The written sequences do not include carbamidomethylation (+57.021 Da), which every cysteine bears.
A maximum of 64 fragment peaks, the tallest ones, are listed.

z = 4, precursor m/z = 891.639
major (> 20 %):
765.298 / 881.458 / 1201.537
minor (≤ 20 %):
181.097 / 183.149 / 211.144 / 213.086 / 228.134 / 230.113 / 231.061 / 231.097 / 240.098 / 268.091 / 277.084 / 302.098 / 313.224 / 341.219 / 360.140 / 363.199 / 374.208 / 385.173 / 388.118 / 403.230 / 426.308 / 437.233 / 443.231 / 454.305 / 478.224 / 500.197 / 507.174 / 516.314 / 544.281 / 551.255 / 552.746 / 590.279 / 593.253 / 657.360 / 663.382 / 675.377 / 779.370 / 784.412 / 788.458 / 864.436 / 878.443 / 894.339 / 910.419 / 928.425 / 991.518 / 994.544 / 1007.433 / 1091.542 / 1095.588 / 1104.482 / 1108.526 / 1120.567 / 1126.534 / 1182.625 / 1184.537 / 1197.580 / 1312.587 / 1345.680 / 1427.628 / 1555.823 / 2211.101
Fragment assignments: int. PL-CO (183.149), int. PL (211.144), int. DP (213.086), int. GLG (228.134), int. SAA (230.113), int. DD (231.061), int. TE (231.097), int. EM[Oxidation] (277.084), int. ADD (302.098), a4 (313.224), b4 (341.219), int. TEE (360.140), y3 (363.199), int. DPTA (385.173), a5 (426.308), b5 (454.305), y4 (478.224), int. PTADD (500.197), int. TEEM[Oxidation] (507.174), y10 2+ (552.746), y5 (593.253), y7 (765.298), y8 (894.339), b9-H2O (910.419), b9 (928.425), y9 (1007.433), y10 (1104.482), b11-H2O (1108.526), b11 (1126.534), b12 (1197.580), y11 (1201.537), b13 (1312.587), b14 (1427.628)
Likeliest peptide: LGLGIDEDDPTADDTSAAVTEEM[Oxidation]PPLEGDDDTSR, probable
Modifications: oxidation on M23 | Calculated monoisotopic mass: 3562.5265 Da | Matched intensity: 56% | Protein match: Heat shock protein HSP 90-alpha (HSP90AA1, P07900) | Protein positions: 694-727 | Species: Homo sapiens | Residues whose order the peaks leave open: L1-G4, D6-D9, P10-T11, T15-M23, G28-D29, T32-R34

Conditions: Organism(s): Homo sapiens. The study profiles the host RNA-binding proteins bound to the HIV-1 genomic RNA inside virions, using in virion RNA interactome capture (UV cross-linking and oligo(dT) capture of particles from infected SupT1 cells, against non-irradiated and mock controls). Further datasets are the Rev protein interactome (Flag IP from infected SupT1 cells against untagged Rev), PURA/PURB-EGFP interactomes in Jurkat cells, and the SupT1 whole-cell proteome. Sample details: strain: SupT1; material: Flag immunoprecipitate from cell lysate. Proteins were subjected to digestion with trypsin. Measured on Q Exactive. Fragment m/z values are singly charged equivalents where a charge could be assigned, and as recorded otherwise.